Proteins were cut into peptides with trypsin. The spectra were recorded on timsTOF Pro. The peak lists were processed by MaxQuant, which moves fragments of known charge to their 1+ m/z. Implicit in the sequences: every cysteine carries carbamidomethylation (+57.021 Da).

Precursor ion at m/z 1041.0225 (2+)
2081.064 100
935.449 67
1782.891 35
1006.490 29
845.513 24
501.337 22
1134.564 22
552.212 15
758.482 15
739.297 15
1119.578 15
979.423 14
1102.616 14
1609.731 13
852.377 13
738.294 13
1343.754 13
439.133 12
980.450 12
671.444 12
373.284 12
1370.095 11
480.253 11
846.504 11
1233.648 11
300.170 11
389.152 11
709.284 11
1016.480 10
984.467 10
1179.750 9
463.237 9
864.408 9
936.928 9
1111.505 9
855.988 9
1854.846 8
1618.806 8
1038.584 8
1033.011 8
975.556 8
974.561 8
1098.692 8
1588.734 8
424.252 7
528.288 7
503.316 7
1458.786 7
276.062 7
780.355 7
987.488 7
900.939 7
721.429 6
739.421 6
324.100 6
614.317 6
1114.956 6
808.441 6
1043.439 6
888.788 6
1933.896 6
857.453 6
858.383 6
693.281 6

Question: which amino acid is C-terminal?
Lysine (K)

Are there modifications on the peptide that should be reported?
Modifications to report: none.

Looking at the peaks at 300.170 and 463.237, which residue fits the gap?
For a gap of 163.067, the match is tyrosine (Y), with residue mass 163.063.

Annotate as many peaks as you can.
b2 300.170
y3 373.284
CDL internal 389.152
b3 463.237
y5 501.337
YCDL internal 552.212
y7 671.444
b5 738.294
y8 758.482
y9 845.513
y10 974.561
y10 M+1 975.556
b7 979.423
y17^2 984.467
y11 1102.616
y13 1343.754
y14 1458.786
y15 1618.806

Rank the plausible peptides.
LWYCDLQQESSGIAGILK
ID confidence: secure, 99%

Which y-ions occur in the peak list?
y3, y5, y7, y8, y9, y10, y11, y13, y14, y15 and y17.

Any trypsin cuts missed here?
No, none.